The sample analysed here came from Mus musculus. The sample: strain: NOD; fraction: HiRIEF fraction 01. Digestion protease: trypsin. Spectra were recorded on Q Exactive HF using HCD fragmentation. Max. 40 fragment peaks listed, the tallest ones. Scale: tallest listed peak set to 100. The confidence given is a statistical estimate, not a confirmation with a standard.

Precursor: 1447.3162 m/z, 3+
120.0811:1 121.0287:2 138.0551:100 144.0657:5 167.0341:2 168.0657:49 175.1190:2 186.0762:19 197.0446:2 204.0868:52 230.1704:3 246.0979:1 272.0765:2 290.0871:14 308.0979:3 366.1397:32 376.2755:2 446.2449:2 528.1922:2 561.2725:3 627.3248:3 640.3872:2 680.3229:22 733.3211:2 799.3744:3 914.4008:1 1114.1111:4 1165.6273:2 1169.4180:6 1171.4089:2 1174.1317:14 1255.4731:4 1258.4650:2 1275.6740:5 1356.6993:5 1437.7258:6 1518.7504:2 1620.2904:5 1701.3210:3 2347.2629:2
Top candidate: no reliable match
Neutral mass: 4338.927 Da